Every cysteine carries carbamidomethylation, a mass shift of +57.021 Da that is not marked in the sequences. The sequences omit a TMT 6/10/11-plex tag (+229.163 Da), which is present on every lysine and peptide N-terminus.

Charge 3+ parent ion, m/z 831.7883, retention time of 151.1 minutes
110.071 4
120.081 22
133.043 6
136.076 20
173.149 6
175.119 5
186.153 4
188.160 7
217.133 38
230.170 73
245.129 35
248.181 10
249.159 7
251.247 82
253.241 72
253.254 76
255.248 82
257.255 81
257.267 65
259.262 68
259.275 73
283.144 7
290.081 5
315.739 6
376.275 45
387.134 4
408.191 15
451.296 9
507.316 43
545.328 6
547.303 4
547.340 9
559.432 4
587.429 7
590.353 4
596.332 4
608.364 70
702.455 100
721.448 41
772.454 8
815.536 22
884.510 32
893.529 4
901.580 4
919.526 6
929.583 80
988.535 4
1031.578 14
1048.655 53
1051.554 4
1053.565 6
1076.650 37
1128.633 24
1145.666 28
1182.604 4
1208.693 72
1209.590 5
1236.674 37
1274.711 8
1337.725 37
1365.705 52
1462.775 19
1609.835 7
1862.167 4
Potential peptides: {"KDINFCEPFYLTMK": 0.99}
Modified residues: only the fixed ones
Chemical formula: C107[13C]12H184N21[15N]3O29S2
Theoretical neutral mass: 2492.3416 Da
Precursor error: +0.6 ppm
Bond coverage: 13 of 13
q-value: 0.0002
Taxon: Mytilus galloprovincialis
Order not shown by the fragments: none
Fragment annotation: imm. F = 120.081 | imm. C(cam) = 133.043 | imm. Y = 136.076 | intact tag = 230.170 | y1 = 376.275 | CEP internal = 387.134 | PFY internal = 408.191 | y2 = 507.316 | a1 = 559.432 | b1 = 587.429 | y3-H2O = 590.353 | y3 = 608.364 | b2 = 702.455 | y4 = 721.448 | b3 = 815.536 | y5 = 884.510 | b4 = 929.583 | y6 = 1031.578 | a5 = 1048.655 | b5 = 1076.650 | y7 = 1128.633 | a6 = 1208.693 | b6 = 1236.674 | b8 = 1462.775 | b9 = 1609.835

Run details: Species: Mytilus galloprovincialis. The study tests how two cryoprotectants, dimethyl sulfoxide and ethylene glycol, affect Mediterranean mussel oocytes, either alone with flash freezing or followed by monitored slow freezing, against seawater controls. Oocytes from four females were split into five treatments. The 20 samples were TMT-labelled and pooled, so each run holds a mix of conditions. Sample conditions: material: oocytes; multiplexed conditions: seawater control, DMSO 1.5 M, ethylene glycol 1.5 M, each cryoprotectant with flash freezing or monitored slow freezing; fraction: 7. Enzyme: trypsin. Data were collected on LTQ Orbitrap Elite.